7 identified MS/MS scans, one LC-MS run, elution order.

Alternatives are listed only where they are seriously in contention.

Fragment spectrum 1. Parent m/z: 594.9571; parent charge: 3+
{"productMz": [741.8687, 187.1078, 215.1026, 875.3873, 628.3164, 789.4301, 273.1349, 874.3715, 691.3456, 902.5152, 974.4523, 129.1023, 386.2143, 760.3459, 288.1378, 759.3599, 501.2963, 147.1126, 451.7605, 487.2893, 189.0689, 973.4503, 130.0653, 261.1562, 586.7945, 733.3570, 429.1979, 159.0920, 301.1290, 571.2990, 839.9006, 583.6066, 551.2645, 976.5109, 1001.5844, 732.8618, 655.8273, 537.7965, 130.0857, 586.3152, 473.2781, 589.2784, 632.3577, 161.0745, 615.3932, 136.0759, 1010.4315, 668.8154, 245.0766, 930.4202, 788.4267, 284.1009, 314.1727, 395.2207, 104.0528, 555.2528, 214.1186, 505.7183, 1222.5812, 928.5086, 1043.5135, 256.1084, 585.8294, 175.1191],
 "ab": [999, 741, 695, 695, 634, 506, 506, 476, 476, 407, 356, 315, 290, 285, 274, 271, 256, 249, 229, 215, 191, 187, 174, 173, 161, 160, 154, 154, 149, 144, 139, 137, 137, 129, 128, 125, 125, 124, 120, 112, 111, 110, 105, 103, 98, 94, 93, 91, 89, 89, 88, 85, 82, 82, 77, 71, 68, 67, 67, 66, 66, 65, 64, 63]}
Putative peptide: NWTAEENRHGDVLNK 0.90
Modified residues: none
Error: +2.8 ppm
Cleavages seen: 5 of 14
Protein match: Acyl-(Acyl-carrier-protein) desaturase (Celly_1131, F0RFL1)
Position in protein: 108-122
Observed mass: 1781.849 Da
Fragment assignments: 129.10 -> y1-H2O, 130.09 -> y1-NH3, 147.11 -> y1, 159.09 -> immonium W, 261.16 -> y2, 273.13 -> a2, 284.10 -> b2-NH3, 301.13 -> b2, 589.28 -> precursor-NH3³⁺, 655.83 -> y11²⁺, 691.35 -> y12²⁺, 732.86 -> y13-H2O²⁺, 733.36 -> y13-NH3²⁺, 741.87 -> y13²⁺
Likely interfering peptide: DVVDMGGQPNR (2+), giving 175.12 -> y1, 215.10 -> b2, 314.17 -> b3, 386.21 -> y3, 429.20 -> b4, 571.30 -> y5, 628.32 -> y6, 759.36 -> y7, 973.45 -> y9

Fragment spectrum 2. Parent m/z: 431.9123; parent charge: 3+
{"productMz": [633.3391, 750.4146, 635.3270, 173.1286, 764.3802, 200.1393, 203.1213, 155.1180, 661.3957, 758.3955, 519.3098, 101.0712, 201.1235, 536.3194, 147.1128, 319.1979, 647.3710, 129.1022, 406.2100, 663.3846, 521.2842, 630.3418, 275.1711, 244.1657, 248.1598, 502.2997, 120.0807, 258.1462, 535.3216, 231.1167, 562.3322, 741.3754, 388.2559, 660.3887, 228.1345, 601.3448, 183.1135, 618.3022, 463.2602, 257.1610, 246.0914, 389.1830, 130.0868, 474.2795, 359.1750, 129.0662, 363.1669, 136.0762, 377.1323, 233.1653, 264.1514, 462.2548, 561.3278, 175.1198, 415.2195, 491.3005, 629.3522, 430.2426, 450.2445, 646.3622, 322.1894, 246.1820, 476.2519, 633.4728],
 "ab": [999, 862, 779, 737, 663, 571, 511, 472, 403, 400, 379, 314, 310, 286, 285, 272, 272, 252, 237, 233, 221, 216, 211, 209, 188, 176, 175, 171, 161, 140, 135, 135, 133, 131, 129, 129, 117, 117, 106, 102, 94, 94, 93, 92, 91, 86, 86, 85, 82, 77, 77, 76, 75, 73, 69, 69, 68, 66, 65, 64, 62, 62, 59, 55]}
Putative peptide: KYNLQQSLATK 0.99
Modified residues: none
Error: +4.8 ppm
Cleavages seen: 6 of 10
Protein match: Long-chain-fatty-acid--CoA ligase (Celly_2547, F0RIM0)
Position in protein: 17-27
Observed mass: 1292.715 Da
Fragment assignments: 101.07 -> immonium Q, 129.10 -> y1-H2O, 130.09 -> y1-NH3, 136.08 -> immonium Y, 147.11 -> y1, 248.16 -> y2, 319.20 -> y3, 389.18 -> b3-NH3, 406.21 -> b3, 519.31 -> y5, 630.34 -> y6-NH3, 647.37 -> y6
Likely interfering peptide: ISQFIQK (2+), giving 201.12 -> b2, 275.17 -> y2, 388.26 -> y3, 476.25 -> b4, 535.32 -> y4, 663.38 -> y5, 750.41 -> y6

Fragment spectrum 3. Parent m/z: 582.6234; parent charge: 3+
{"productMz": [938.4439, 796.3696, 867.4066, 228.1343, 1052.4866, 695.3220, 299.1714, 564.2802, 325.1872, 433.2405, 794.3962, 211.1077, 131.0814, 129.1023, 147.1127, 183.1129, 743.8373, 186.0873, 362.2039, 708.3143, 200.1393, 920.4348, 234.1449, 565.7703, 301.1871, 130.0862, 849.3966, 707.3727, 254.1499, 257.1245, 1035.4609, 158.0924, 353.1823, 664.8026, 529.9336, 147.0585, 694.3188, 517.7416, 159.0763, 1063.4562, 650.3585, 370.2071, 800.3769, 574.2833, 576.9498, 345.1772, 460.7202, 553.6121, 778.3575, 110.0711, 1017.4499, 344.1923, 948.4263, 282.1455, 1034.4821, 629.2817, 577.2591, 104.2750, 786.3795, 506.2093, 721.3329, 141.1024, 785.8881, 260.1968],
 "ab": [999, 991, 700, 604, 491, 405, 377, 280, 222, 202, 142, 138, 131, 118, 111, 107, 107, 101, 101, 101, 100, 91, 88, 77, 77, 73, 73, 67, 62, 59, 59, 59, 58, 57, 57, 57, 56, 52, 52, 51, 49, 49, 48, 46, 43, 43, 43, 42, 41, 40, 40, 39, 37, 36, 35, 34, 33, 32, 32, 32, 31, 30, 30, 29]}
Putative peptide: SAC[+71.0371]NHYFDRLHALK 0.90
Protein match: Chromosome segregation protein (Celly_2408, F0RHF9)
Position in protein: 488-501
Observed mass: 1744.848 Da
Fragment assignments: 110.07 -> immonium H, 129.10 -> y1-H2O, 130.09 -> y1-NH3, 131.08 -> a2, 147.11 -> y1, 159.08 -> b2, 260.20 -> y2, 529.93 -> y12³⁺, 553.61 -> y13³⁺, 576.95 -> precursor-NH3³⁺, 707.37 -> y11²⁺, 708.31 -> b11²⁺, 743.84 -> b12²⁺, 785.89 -> y12-NH3²⁺, 794.40 -> y12²⁺, 800.38 -> b13²⁺
Likely interfering peptide: INAATMMAQSK (2+), giving 228.13 -> b2, 234.14 -> y2, 299.17 -> b3, 362.20 -> y3, 370.21 -> b4, 433.24 -> y4, 564.28 -> y5, 695.32 -> y6, 796.37 -> y7, 867.41 -> y8, 938.44 -> y9, 1052.49 -> y10

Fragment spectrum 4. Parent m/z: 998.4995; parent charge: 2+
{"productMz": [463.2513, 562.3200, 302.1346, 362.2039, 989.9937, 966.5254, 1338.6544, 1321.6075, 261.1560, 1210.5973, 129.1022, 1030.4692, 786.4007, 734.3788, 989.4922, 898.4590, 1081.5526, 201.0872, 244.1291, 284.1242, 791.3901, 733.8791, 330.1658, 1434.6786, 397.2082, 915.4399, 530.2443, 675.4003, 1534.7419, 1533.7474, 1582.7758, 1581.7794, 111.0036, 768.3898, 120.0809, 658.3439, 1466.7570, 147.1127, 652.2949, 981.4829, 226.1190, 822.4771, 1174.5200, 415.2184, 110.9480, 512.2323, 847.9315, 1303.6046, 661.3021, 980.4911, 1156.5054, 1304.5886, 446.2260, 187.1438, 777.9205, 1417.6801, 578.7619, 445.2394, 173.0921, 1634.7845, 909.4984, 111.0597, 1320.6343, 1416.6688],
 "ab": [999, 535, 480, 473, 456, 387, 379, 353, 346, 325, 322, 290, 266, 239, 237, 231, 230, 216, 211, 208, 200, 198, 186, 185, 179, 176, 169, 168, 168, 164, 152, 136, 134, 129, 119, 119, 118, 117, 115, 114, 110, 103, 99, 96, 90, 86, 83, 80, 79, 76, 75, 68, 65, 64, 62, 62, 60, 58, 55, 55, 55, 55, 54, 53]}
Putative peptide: AETIDKQEDGSFIVTTNK 0.99
Modified residues: none
Error: +2.4 ppm
Cleavages seen: 16 of 17
Protein match: Ferredoxin--NADP reductase (Celly_0879, F0RD24)
Position in protein: 86-103
Observed mass: 1994.984 Da
Fragment assignments: 120.08 -> immonium F, 129.10 -> y1-H2O, 147.11 -> y1, 173.09 -> a2, 201.09 -> b2, 244.13 -> y2-NH3, 261.16 -> y2, 284.12 -> b3-H2O, 302.13 -> b3, 330.17 -> internal TID, 362.20 -> y3, 397.21 -> b4-H2O, 415.22 -> b4, 445.24 -> y4-H2O, 446.23 -> y4-NH3, 463.25 -> y4, 512.23 -> b5-H2O, 530.24 -> b5, 562.32 -> y5, 578.76 -> b11-H2O²⁺, 652.29 -> b12-H2O²⁺, 658.34 -> b6, 661.30 -> b12²⁺, 675.40 -> y6, 733.88 -> y13²⁺, 734.38 -> y13²⁺ isotope, 768.39 -> b7-H2O, 786.40 -> b7, 791.39 -> y14²⁺, 822.48 -> y7, 847.93 -> y15²⁺, 898.46 -> y16²⁺, 909.50 -> y8, 915.44 -> b8, 966.53 -> y9, 989.49 -> precursor-H2O²⁺, 989.99 -> precursor-NH3²⁺, 1030.47 -> b9, 1081.55 -> y10, 1156.51 -> b11-H2O, 1174.52 -> b11, 1210.60 -> y11, 1320.63 -> y12-H2O, 1338.65 -> y12, 1416.67 -> b13-H2O, 1417.68 -> b13-H2O isotope, 1434.68 -> b13, 1466.76 -> y13, 1533.75 -> b14, 1534.74 -> b14 isotope, 1581.78 -> y14, 1582.78 -> y14 isotope, 1634.78 -> b15

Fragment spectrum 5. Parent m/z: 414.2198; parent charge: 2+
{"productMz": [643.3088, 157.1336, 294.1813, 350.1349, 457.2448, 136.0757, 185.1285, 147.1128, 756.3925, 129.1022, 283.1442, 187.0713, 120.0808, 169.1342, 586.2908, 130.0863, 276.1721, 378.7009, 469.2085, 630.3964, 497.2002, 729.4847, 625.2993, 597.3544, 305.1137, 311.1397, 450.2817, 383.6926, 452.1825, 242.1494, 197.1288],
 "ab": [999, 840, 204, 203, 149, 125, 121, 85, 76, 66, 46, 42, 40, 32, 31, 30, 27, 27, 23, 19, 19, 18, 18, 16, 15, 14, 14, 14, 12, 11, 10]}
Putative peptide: AIGEYFK 0.99
Modified residues: none
Error: +3.1 ppm
Cleavages seen: 6 of 6
Protein match: Deoxyguanosinetriphosphate triphosphohydrolase (Celly_1651, F0RAR9)
Position in protein: 129-135
Observed mass: 826.425 Da
Fragment assignments: 120.08 -> immonium F, 129.10 -> y1-H2O, 130.09 -> y1-NH3, 136.08 -> immonium Y, 147.11 -> y1, 157.13 -> a2, 185.13 -> b2, 187.07 -> internal GE, 242.15 -> b3, 276.17 -> y2-H2O, 283.14 -> internal YF-CO, 294.18 -> y2, 311.14 -> internal YF, 350.13 -> internal GEY, 378.70 -> y6²⁺, 457.24 -> y3, 497.20 -> internal GEYF, 586.29 -> y4, 625.30 -> y5-H2O, 643.31 -> y5, 756.39 -> y6

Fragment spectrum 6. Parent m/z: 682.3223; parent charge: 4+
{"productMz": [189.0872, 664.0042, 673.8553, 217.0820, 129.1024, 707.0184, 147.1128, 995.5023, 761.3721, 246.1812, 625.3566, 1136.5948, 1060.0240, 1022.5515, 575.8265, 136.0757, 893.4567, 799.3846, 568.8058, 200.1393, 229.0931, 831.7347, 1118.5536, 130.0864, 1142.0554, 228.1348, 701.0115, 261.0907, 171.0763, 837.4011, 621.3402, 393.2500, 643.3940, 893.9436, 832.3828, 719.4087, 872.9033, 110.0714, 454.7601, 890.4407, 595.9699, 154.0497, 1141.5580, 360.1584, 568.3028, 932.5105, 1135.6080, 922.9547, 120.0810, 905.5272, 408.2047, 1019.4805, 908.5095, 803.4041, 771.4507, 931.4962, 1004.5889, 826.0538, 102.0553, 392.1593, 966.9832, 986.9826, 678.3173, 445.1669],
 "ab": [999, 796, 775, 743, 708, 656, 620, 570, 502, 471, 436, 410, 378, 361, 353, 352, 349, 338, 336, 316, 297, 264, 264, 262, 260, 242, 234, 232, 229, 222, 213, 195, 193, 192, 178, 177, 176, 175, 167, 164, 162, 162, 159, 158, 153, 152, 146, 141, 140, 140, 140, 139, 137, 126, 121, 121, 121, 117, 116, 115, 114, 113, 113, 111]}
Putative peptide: SENNYEGFGTDRDVYAHQHIFVK 0.99
Modified residues: none
Error: +2.9 ppm
Cleavages seen: 14 of 22
Protein match: Glutamate synthase (NADPH) (Celly_2768, F0RB08)
Position in protein: 86-108
Observed mass: 2725.260 Da
Fragment assignments: 102.06 -> immonium E, 110.07 -> immonium H, 120.08 -> immonium F, 129.10 -> y1-H2O, 130.09 -> y1-NH3, 136.08 -> immonium Y, 147.11 -> y1, 189.09 -> a2, 217.08 -> b2, 229.09 -> internal NN, 246.18 -> y2, 392.16 -> internal NNY, 393.25 -> y3, 445.17 -> b4, 454.76 -> y7²⁺, 595.97 -> y15³⁺, 621.34 -> y10²⁺, 643.39 -> y5, 664.00 -> y17³⁺, 707.02 -> y18³⁺, 761.37 -> y19³⁺, 771.45 -> y6, 799.38 -> y20³⁺, 837.40 -> y21³⁺, 893.46 -> y15²⁺, 908.51 -> y7, 966.98 -> y16²⁺, 986.98 -> y17-NH3²⁺, 995.50 -> y17²⁺, 1060.02 -> y18²⁺, 1141.56 -> y19²⁺, 1142.06 -> y19²⁺ isotope

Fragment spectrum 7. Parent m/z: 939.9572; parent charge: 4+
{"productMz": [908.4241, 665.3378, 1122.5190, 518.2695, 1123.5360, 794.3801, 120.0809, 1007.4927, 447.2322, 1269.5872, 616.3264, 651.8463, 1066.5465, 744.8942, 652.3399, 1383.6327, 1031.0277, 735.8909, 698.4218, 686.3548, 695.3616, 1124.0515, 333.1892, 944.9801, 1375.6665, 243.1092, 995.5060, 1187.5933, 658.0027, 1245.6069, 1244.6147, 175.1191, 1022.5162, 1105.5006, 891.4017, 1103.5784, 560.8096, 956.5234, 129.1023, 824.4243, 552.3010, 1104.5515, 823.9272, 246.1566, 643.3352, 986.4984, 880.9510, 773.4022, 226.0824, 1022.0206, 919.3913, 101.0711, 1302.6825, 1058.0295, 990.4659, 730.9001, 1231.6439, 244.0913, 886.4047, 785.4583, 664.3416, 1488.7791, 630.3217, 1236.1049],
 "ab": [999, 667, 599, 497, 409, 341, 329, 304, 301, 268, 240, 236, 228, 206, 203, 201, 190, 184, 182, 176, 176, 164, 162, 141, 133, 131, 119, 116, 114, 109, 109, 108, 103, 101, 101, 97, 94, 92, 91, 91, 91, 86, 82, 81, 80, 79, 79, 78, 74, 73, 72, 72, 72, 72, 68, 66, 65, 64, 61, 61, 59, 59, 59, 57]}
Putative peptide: KAAKDAISGNFQASVGTNQTAANQNFDVNEFANSAR 0.99
Modified residues: none
Error: +2.9 ppm
Cleavages seen: 27 of 35
Protein match: TonB-dependent receptor plug (Celly_0153, F0RGG3)
Position in protein: 162-197
Observed mass: 3755.800 Da
Fragment assignments: 101.07 -> immonium Q, 120.08 -> immonium F, 175.12 -> y1, 226.08 -> internal NE-H2O, 243.11 -> internal NQ, 244.09 -> internal NE, 246.16 -> y2, 333.19 -> y3, 447.23 -> y4, 518.27 -> y5, 552.30 -> b11²⁺, 616.33 -> b12²⁺, 630.32 -> b19³⁺, 643.34 -> b13-NH3²⁺, 651.85 -> b13²⁺, 665.34 -> y6, 686.35 -> b14-H2O²⁺, 695.36 -> b14²⁺, 698.42 -> b7, 735.89 -> b15-H2O²⁺, 744.89 -> b15²⁺, 773.40 -> b16²⁺, 785.46 -> b8, 794.38 -> y7, 823.93 -> b17²⁺, 824.42 -> b17²⁺ isotope, 880.95 -> b18²⁺, 891.40 -> y8-NH3, 908.42 -> y8, 944.98 -> b19²⁺, 956.52 -> b10, 986.50 -> b20-H2O²⁺, 990.47 -> y9-NH3, 995.51 -> b20²⁺, 1007.49 -> y9, 1022.02 -> b21-H2O²⁺, 1022.52 -> b21-NH3²⁺, 1031.03 -> b21²⁺, 1058.03 -> b22-NH3²⁺, 1066.55 -> b22²⁺, 1103.58 -> b11, 1105.50 -> y10-NH3, 1122.52 -> y10, 1187.59 -> b24²⁺, 1231.64 -> b12, 1236.10 -> b25-NH3²⁺, 1244.61 -> b25²⁺, 1269.59 -> y11, 1302.68 -> b13, 1375.67 -> b27²⁺, 1383.63 -> y12, 1488.78 -> b15

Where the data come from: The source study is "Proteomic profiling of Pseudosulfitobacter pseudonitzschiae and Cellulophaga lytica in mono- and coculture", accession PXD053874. The study covers Cellulophaga lytica and Pseudosulfitobacter pseudonitzschiae. Conditions of this sample: material: cells from agar colonies; medium: RMAR agar (1.2% agar). The peptides result from digestion with trypsin. Mass spectrometer: Orbitrap Exploris 480. Fragmentation method: HCD.